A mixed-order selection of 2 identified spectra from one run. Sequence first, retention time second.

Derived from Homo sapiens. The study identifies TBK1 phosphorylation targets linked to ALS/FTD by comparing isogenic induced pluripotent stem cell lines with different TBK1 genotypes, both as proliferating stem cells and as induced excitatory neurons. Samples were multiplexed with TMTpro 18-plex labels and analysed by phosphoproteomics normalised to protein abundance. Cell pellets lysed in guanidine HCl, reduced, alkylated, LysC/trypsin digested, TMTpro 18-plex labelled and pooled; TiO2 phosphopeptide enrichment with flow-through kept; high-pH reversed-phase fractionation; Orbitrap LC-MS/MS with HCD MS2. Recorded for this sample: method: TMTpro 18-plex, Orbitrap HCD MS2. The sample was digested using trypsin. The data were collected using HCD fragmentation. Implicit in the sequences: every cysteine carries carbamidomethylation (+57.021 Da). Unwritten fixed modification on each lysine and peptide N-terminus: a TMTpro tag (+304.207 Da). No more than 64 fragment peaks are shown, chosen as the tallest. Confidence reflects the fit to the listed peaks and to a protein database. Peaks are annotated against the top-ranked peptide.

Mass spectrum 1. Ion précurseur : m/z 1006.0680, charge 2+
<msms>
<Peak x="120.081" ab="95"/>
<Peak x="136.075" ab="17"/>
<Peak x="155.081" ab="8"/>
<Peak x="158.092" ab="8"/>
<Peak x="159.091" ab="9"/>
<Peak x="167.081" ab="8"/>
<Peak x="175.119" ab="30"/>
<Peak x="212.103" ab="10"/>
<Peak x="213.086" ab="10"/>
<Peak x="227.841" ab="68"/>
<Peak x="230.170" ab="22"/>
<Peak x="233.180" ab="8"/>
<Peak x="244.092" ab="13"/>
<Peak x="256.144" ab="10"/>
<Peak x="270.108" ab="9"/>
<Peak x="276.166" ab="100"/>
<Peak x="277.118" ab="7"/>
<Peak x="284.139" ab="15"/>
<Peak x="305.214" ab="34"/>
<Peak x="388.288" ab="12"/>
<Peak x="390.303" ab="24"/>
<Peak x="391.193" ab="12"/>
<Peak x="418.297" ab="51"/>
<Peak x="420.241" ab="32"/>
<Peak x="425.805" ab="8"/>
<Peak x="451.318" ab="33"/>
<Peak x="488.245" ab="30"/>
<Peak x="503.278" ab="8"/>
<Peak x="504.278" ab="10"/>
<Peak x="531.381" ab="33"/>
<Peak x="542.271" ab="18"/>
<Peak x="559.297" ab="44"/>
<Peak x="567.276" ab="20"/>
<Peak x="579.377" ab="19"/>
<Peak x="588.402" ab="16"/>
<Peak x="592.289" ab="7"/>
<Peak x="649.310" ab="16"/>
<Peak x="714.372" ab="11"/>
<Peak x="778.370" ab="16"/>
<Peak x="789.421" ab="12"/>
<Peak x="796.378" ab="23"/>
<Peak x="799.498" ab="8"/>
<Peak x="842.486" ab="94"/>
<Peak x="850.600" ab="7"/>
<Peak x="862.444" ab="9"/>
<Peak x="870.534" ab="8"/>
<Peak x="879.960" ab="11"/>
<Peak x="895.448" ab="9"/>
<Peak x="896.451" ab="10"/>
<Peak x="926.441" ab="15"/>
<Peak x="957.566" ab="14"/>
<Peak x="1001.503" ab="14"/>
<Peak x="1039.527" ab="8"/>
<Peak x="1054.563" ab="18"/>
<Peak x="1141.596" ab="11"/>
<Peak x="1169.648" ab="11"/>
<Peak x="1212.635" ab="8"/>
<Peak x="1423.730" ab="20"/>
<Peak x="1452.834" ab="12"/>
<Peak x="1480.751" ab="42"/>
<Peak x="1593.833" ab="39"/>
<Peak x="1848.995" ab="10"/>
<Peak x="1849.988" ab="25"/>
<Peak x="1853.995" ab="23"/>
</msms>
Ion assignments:
ion	m/z
y1	175.119
y2	276.166
y4	559.297
y7	842.486
y9	1054.563
y10	1141.596
y11	1212.635
y13	1423.730
y14	1480.751
y15	1593.833
b1	418.297
b2	531.381
b3	588.402
b5	799.498
b6	870.534
b7	957.566
b9	1169.648
b12	1452.834
y1-NH3	158.092
y4-NH3	542.271
a1	390.303
int(GP)	155.081
int(PN)	212.103
int(PD)	213.086
int(PW-CO)	256.144
int(PDG)	270.108
int(PW)	284.139
W immonium	159.091
cleaved tag	305.214
ID: LLGPNASPDGLIPWTR
Confidence: 99%
Could also be: -
Retention time: 198.8 min

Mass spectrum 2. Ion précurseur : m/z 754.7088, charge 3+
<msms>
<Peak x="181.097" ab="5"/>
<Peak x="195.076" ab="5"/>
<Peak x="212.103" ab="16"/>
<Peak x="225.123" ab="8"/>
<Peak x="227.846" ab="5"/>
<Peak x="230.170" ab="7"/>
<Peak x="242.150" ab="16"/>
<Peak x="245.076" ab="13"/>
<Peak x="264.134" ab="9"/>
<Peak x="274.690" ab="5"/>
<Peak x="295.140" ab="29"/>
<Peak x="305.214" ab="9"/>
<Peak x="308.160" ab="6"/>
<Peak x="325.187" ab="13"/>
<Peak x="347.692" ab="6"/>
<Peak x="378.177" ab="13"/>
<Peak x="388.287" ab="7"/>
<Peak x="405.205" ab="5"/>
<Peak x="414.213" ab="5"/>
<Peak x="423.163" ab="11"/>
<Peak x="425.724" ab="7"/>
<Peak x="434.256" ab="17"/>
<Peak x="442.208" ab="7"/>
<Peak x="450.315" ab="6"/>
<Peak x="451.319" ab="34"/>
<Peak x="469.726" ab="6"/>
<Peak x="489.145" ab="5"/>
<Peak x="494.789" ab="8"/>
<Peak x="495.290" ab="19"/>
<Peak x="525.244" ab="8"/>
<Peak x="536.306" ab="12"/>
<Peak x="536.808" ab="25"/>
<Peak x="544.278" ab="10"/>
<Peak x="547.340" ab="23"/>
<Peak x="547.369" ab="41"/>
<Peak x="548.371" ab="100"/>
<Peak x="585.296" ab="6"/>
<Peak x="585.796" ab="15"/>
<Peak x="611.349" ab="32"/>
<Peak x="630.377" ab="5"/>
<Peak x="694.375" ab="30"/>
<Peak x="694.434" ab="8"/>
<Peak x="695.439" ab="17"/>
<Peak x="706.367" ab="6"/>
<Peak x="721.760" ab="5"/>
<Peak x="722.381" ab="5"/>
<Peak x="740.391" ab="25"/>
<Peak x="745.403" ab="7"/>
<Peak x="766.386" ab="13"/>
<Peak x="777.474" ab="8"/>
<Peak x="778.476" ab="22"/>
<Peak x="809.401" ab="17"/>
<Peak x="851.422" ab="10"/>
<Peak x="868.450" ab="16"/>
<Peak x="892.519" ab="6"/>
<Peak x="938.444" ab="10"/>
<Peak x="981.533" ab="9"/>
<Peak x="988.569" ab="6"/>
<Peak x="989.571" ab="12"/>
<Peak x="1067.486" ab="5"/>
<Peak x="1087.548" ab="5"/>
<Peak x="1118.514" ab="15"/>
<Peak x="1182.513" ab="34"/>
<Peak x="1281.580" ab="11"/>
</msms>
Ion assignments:
ion	m/z
y1	451.319
y2	611.349
y3	740.391
y4	868.450
y5	981.533
b1	434.256
b2	547.340
b3	694.375
b4	809.401
b5	938.444
b6	1067.486
b7	1182.513
b8	1281.580
y3-H2O	722.381
y4-NH3	851.422
y4-H2O++	425.724
b3-CH4SO	630.377
b4-CH4SO	745.403
b7-CH4SO	1118.514
int(DEED)	489.145
cleaved tag	305.214
ID: ELM(+15.99)DEEDVLQECK
Confidence: 99%
Could also be: -
Retention time: 149.1 min